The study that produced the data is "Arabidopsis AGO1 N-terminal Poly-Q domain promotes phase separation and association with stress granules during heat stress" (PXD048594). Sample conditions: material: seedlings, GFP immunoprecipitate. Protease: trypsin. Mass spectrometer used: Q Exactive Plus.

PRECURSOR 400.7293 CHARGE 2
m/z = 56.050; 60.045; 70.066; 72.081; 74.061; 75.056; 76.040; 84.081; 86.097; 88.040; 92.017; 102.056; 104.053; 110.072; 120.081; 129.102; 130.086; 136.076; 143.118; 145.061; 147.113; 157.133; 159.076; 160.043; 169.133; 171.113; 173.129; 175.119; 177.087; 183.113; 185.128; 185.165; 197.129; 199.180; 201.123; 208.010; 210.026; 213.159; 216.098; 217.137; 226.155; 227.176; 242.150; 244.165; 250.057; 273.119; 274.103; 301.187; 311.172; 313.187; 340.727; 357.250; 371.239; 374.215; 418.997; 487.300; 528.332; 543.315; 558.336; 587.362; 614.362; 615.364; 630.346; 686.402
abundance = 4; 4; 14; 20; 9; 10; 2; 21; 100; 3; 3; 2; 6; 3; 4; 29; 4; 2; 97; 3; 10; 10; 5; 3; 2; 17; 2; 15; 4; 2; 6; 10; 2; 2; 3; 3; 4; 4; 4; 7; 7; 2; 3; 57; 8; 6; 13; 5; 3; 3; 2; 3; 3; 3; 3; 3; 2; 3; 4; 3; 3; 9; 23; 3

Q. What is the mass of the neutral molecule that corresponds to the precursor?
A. Using (m/z − 1.00728) × 2, the mass is 799.444 Da.

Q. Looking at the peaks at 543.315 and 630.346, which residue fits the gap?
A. For a gap of 87.031, the match is serine (S), with residue mass 87.032.

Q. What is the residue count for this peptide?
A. Length: 8 residues.

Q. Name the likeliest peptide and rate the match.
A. {"GISGEIPK": 0.98}

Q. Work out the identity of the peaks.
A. y1 (147.11), y2 (244.17), y3 (357.25), y5 (543.32), y6 (630.35), b2 (171.11), y1-H2O (129.10), y1-NH3 (130.09), y2-H2O (226.16), a2 (143.12), int. SG (145.06), int. IS-CO (173.13), int. IS-H2O (183.11), int. IS (201.12), int. SGE (274.10), Imm-S (60.05), Imm-P (70.07), Imm-K-NH3 (84.08), Imm-L/I (86.10), Imm-E (102.06)

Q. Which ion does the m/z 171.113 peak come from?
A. What appears at m/z 171.113 is b2, namely the first 2 residues (GI), charge 1+.

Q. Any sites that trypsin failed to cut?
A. No missed sites.

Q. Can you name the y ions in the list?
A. y1, y2, y3, y5 and y6.